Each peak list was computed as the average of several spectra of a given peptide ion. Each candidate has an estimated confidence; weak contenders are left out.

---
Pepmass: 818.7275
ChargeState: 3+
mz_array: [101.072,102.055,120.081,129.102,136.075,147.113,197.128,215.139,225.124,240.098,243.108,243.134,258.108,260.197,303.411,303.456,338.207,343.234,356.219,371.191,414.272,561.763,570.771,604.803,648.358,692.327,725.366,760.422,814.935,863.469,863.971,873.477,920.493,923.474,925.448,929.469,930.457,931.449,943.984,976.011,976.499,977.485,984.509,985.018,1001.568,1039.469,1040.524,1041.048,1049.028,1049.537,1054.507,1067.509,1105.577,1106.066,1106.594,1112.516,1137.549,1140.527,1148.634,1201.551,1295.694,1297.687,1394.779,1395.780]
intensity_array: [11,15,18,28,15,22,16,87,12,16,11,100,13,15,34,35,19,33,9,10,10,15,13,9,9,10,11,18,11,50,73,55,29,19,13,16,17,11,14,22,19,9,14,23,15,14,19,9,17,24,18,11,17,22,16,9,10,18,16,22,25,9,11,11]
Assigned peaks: 102.06 -> imm(E), 120.08 -> imm(F), 129.10 -> y1-H2O, 136.08 -> imm(Y), 147.11 -> y1, 260.20 -> y2, 561.76 -> b9-H2O++, 570.77 -> b9++, 692.33 -> b11-NH3++, 760.42 -> y7, 923.47 -> y8, 925.45 -> b7, 1039.47 -> b8, 1054.51 -> y9, 1137.55 -> y10-CH4SO, 1140.53 -> b9, 1201.55 -> y10
Candidate sequences:
1. LYRDTFENTLM(ox)MYNSLADLK	0.80
2. LYRDTFENTLMM(ox)YNSLADLK	0.10
The site of the modification is ambiguous.

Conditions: The biological material was derived from Escherichia coli. Fragmentation mode: HCD.